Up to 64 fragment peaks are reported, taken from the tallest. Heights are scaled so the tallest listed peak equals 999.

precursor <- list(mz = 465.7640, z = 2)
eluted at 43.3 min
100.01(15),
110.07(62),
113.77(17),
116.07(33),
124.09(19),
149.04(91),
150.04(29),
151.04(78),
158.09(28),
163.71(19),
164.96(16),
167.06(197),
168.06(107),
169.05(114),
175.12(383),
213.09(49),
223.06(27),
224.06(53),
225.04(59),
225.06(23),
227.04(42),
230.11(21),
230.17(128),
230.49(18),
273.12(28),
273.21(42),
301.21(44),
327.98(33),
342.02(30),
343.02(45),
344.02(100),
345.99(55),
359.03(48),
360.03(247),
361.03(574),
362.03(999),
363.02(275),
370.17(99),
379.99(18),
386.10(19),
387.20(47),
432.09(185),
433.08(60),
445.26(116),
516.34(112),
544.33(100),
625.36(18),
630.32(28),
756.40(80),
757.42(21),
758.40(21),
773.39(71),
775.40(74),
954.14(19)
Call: [TMT6plex]-ASGVPDR
Reliability: 0.60
Precursor neutral mass: 929.513 Da
What each peak is:
100.01(15) ?,
110.07(62) ?,
113.77(17) ?,
116.07(33) ?,
124.09(19) ?,
149.04(91) ?,
150.04(29) ?,
151.04(78) ?,
158.09(28) y1-NH3,
163.71(19) ?,
164.96(16) ?,
167.06(197) ?,
168.06(107) ?,
169.05(114) ?,
175.12(383) y1,
213.09(49) ?,
223.06(27) ?,
224.06(53) ?,
225.04(59) ?,
225.06(23) ?,
227.04(42) ?,
230.11(21) ?,
230.17(128) whole tag,
230.49(18) ?,
273.12(28) y2-NH3,
273.21(42) a1,
301.21(44) b1,
327.98(33) ?,
342.02(30) ?,
343.02(45) ?,
344.02(100) ?,
345.99(55) ?,
359.03(48) ?,
360.03(247) ?,
361.03(574) ?,
362.03(999) ?,
363.02(275) ?,
370.17(99) y3-NH3,
379.99(18) ?,
386.10(19) ?,
387.20(47) y3,
432.09(185) ?,
433.08(60) ?,
445.26(116) b3,
516.34(112) a4,
544.33(100) b4,
625.36(18) ?,
630.32(28) y6,
756.40(80) b6,
757.42(21) ?,
758.40(21) ?,
773.39(71) ?,
775.40(74) ?,
954.14(19) ?

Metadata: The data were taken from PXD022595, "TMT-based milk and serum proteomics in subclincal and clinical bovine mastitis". Species: Bos taurus. Sample conditions: material: serum. Proteolysis: trypsin. The data come from Q Exactive.